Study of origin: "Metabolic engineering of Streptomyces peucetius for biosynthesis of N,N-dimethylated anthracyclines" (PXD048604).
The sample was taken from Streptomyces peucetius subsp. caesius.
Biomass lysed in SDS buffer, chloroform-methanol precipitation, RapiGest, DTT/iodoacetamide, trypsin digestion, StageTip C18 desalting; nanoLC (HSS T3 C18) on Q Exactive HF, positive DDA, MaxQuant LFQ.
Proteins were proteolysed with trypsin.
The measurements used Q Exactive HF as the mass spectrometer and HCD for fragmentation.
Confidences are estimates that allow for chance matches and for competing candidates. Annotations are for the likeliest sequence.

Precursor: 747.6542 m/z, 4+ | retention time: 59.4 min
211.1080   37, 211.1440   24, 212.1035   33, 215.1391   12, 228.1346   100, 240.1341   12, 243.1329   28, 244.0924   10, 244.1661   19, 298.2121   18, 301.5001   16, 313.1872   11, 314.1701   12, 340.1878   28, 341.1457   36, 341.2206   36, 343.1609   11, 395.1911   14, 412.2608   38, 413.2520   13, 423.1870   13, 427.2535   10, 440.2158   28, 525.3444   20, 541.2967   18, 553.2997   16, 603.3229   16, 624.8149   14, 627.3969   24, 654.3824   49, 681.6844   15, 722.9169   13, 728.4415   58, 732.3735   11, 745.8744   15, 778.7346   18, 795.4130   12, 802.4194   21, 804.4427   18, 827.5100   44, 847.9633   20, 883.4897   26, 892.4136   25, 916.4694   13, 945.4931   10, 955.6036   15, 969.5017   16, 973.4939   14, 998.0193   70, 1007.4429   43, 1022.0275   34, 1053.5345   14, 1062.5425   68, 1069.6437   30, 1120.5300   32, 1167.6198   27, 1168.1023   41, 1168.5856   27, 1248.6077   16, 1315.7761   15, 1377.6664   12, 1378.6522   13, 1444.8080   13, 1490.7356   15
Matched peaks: y2 +PK = 244.1661 | y6 = 627.3969 | y7 +T = 728.4415 | y8 +V = 827.5100 | y9 +K = 955.6036 | y10 +N = 1069.6437 | y12 +FV = 1315.7761 | y13 +E = 1444.8080 | y13²⁺ = 722.9169 | y14²⁺ +Y = 804.4427 | y15²⁺ +S = 847.9633 | y16²⁺ +A = 883.4897 | y18²⁺ +GD = 969.5017 | y19²⁺ +G = 998.0193 | y20²⁺ +E = 1062.5425 | y22²⁺ +PI = 1167.6198 | y22³⁺ = 778.7346 | b2 +VQ = 228.1346 | b3 +I = 341.2206 | b4 +A = 412.2608 | b5 +I = 525.3444 | b6 +E = 654.3824 | y20-H2O²⁺ = 1053.5345 | b2-NH3 = 211.1080 | int PI = 211.1440 | int IE-CO = 215.1391 | int IE = 243.1329 | int EGG = 244.0924 | int IAI = 298.2121 | int QIA = 313.1872 | int AIE = 314.1701 | int IEP = 340.1878 | int IAIE = 427.2535
Proposed sequence: VQIAIEPIEGGDASYEFVNKVTGGRIPK [99%]
Chemical formula: C134H215N35O42; Theoretical neutral mass: 2986.5764 Da; Precursor mass error: +3.8 ppm; Intensity explained: 61%; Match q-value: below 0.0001